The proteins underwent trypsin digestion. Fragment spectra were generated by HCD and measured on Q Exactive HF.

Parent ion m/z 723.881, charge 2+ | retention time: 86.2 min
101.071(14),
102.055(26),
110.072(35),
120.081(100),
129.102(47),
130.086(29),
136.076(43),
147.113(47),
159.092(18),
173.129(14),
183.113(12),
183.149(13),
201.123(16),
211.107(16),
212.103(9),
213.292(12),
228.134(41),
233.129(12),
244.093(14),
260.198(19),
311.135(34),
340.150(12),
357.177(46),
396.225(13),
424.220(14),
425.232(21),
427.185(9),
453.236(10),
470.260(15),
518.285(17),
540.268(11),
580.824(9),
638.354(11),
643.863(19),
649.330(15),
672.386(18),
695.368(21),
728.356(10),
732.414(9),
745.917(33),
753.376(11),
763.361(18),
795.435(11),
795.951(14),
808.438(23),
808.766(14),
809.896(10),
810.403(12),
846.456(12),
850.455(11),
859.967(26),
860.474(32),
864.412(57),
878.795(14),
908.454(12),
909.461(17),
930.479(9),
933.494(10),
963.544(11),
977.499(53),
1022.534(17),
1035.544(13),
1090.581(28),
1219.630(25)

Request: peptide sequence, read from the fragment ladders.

The neutral mass calculated from the precursor m/z 723.881 and charge 2+ is 1445.747 Da.

y ladder as read from the C-terminus, with water plus a proton (19.018) as the base:
y1 147.113: +128.095 = K
y2 260.198: +113.085 = L/I
y4 518.285: +258.087 = a gap consistent with E + E
y5 649.330: +131.045 = M
y6 763.361: +114.031 = N
y7 864.412: +101.051 = T
y8 977.499: +113.087 = L/I
y9 1090.581: +113.082 = L/I
y10 1219.630: +129.049 = E
Step from the last y ion to MH+: 227.12 = a gap, perhaps A + R, or L/I + N, or Q + V

Starting from a proton (1.007), the b series reads from the N-terminus:
b2 228.134: +227.127 = a gap, perhaps A + R, or L/I + N, or Q + V
b3 357.177: +129.043 = E
b4 470.260: +113.083 = L/I

So far the sequence reads [227.127]ELLTNM[258.087]LK, with masses in place of the unread parts. L is written for L/I.

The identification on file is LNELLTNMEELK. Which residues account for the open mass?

LN accounts for the 227.127 gap (calc. 227.127).
EE accounts for the 258.087 gap (calc. 258.085).
Whole peptide: calculated 1445.744 Da, measured 1445.747.

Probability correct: 0.99
Annotated peaks: 147.113 [y1], 260.198 [y2], 518.285 [y4], 649.330 [y5], 763.361 [y6], 864.412 [y7], 977.499 [y8], 1090.581 [y9], 1219.630 [y10], 228.134 [b2], 357.177 [b3], 470.260 [b4], 129.102 [y1-H2O], 130.086 [y1-NH3], 211.107 [b2-NH3], 340.150 [b3-NH3], 453.236 [b4-NH3], 102.055 [Imm-E]